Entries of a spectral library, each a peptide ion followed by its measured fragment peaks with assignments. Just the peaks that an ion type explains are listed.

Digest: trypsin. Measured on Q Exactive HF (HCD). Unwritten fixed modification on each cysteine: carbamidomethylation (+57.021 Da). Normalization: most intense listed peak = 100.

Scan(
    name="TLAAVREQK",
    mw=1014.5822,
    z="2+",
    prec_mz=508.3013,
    ms2=[(72.08,31.4,"imm(V)"),(74.06,21.1,"a1"),(84.05,18.3,"imm(E-H2O)"),(84.08,55.7,"imm(K-NH3)"),(86.10,52.6,"imm(L/I)"),(101.07,34.4,"imm(Q)"),(101.11,3.9,"imm(K)"),(102.06,11.7,"imm(E)"),(112.09,6.4,"imm(R-NH3)"),(129.10,46.9,"y1-H2O"),(130.09,8.7,"y1-NH3"),(143.12,4.1,"internal AV-CO"),(147.11,6.9,"y1"),(171.11,4.1,"internal AV"),(185.13,3.6,"internal LA"),(187.14,100.0,"a2"),(215.14,41.8,"b2"),(242.15,3.5,"internal AAV"),(257.16,3.6,"y2-H2O"),(258.15,7.9,"y2-NH3"),(286.18,7.0,"b3"),(401.23,10.4,"y7 2+"),(457.78,3.6,"y8 2+"),(560.32,3.9,"y4"),(659.39,10.3,"y5"),(730.42,22.2,"y6"),(783.45,3.4,"y7-H2O"),(784.44,7.5,"y7-NH3"),(801.46,68.1,"y7")]
)
Confidence: high, 99%